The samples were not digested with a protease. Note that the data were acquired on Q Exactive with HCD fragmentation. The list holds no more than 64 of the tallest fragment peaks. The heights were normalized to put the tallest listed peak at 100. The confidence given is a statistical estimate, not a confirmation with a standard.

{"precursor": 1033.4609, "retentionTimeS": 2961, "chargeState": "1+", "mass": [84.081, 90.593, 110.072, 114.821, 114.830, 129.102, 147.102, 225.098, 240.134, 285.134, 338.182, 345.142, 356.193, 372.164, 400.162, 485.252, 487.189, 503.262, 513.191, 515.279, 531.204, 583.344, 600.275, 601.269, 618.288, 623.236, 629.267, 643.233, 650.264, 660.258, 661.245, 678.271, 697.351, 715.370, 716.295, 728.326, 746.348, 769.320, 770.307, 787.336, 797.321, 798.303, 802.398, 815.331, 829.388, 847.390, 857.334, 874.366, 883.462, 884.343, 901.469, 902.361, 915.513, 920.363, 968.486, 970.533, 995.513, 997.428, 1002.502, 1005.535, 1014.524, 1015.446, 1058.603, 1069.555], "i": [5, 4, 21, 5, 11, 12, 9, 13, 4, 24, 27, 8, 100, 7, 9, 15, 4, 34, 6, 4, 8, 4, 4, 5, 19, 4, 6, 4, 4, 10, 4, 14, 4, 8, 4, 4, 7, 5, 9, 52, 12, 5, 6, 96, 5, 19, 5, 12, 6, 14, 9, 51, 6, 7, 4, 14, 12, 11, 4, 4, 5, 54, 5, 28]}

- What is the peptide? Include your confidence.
  1) GETQDFHSL [99%]

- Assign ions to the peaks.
  110.072 -> H immonium | 225.098 -> int. HS | 285.134 -> int. FH | 338.182 -> y3-H2O | 345.142 -> int. TQD | 356.193 -> y3 | 372.164 -> int. FHS | 400.162 -> int. DFH | 485.252 -> y4-H2O | 503.262 -> y4 | 513.191 -> b5-H2O | 531.204 -> b5 | 600.275 -> y5-H2O | 618.288 -> y5 | 660.258 -> b6-H2O | 661.245 -> b6-NH3 | 678.271 -> b6 | 746.348 -> y6 | 787.336 -> a7 | 797.321 -> b7-H2O | 798.303 -> b7-NH3 | 815.331 -> b7 | 829.388 -> y7-H2O | 847.390 -> y7 | 874.366 -> a8 | 884.343 -> b8-H2O | 902.361 -> b8 | 1015.446 -> parent-H2O

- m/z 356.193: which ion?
  Ion y3 is the peak at m/z 356.193: the last 3 residues (HSL), charge 1+.